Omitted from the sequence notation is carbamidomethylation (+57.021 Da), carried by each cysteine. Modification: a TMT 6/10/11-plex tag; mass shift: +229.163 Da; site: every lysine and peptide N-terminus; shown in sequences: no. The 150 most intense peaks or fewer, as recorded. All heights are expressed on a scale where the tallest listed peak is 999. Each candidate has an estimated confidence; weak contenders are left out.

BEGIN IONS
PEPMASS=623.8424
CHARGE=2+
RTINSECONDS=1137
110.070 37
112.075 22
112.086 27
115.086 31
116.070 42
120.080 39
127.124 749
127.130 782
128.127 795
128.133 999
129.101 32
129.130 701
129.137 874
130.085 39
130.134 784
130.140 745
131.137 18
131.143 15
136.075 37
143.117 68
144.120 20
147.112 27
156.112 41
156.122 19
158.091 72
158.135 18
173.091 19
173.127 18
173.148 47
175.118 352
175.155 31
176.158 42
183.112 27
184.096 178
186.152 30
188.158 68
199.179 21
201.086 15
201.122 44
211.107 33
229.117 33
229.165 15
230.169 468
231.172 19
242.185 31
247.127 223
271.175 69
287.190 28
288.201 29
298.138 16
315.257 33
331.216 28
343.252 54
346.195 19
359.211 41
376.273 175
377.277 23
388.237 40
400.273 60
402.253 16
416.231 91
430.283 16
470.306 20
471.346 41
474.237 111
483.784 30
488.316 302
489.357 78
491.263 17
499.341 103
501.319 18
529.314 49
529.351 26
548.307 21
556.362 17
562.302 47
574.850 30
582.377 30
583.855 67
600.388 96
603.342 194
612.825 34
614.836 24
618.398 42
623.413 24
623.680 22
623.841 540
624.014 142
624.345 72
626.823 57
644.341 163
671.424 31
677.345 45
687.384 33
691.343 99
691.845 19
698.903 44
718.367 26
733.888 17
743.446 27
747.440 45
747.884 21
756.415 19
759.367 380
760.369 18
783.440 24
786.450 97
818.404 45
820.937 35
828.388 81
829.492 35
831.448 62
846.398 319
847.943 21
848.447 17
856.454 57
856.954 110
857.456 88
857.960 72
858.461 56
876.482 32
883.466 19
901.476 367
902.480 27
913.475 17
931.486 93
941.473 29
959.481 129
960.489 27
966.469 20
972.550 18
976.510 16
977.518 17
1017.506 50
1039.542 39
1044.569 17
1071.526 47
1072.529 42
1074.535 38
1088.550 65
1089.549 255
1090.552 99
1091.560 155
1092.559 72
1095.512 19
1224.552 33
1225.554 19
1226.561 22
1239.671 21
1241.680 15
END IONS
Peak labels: y1 (175.118); y2 (288.201); y4 (488.316); y5 (603.342); y6 (718.367); y7 (831.448); b1 (287.190); b2 (416.231); b3 (529.314); b4 (644.341); b5 (759.367); b6 (846.398); b7 (959.481); y1-NH3 (158.091); y2-NH3 (271.175); y4-H2O (470.306); b6-H2O (828.388); b7-H2O (941.473); a2 (388.237); a3 (501.319); a6 (818.404); a7 (931.486); precursor-H2O++ (614.836); precursor++ (623.841); imm(R-NH3) (112.086); whole tag (230.169); tag reporter (127.124); tag reporter (127.130); tag reporter (128.127); tag reporter (128.133); tag reporter (129.130); tag reporter (129.137); tag reporter (130.134); tag reporter (130.140); tag reporter (131.137); tag reporter (131.143); whole tag isotope (231.172); precursor++ isotope (624.345); b5 isotope (760.369); b7 isotope (960.489)
Top candidate: GELDDSLLR
Match confidence: 99%
Chemical formula: C50[13C]4H92N13[15N]O19 | Calculated mass: 1245.6768 Da | Precursor error: -5.2 ppm | Bonds covered: 8 of 8 | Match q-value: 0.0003
Probably mixed in: EDKYEEEIK, 3+, precursor 624.01. Ions: y1 (376.273); b2 (474.237); y2 (489.357); y3 (618.398); y4 (747.440); y5 (876.482); y6 (1039.542)

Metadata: The proteins were cleaved with trypsin. Fragmentation | HCD.